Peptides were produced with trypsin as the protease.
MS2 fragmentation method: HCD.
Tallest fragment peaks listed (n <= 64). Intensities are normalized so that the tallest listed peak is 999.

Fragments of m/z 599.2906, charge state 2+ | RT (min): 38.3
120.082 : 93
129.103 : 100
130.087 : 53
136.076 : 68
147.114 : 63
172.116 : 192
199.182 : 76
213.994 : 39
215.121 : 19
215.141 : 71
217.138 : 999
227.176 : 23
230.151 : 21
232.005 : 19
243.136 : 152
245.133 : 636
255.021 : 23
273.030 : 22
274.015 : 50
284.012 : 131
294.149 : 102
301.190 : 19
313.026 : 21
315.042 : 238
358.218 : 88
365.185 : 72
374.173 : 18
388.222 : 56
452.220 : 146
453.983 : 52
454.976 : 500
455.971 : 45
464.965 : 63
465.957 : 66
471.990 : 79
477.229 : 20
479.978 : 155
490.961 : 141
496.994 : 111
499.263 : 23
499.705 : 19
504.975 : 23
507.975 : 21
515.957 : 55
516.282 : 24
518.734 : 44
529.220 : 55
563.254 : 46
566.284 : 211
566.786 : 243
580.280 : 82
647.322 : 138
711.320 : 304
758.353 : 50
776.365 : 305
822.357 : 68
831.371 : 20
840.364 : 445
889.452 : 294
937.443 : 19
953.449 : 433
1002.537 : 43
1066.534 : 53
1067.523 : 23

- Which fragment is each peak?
  147.114 -> y1, 294.149 -> y2, 365.185 -> y3, 452.220 -> y4, 580.280 -> y5, 711.320 -> y6, 840.364 -> y7, 953.449 -> y8, 477.229 -> y8++, 1066.534 -> y9, 245.133 -> b2, 358.218 -> b3, 129.103 -> y1-H2O, 130.087 -> y1-NH3, 230.151 -> y2-CH4SO, 301.190 -> y3-CH4SO, 388.222 -> y4-CH4SO, 516.282 -> y5-CH4SO, 563.254 -> y5-NH3, 647.322 -> y6-CH4SO, 776.365 -> y7-CH4SO, 822.357 -> y7-H2O, 889.452 -> y8-CH4SO, 1002.537 -> y9-CH4SO, 217.138 -> a2, 199.182 -> int(LI-CO), 215.141 -> int(IE-CO), 227.176 -> int(LI), 243.136 -> int(IE)

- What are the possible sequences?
  MLIEMQSAM[Oxidation]K
Estimated probability: 0.99

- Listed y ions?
  y1, y2, y3, y4, y5, y6, y7, y8 and y9.

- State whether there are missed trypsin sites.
  Zero missed sites.

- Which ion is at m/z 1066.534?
  That's y9 at m/z 1066.534, in other words the last 9 residues (LIEMQSAMK), charge 1+.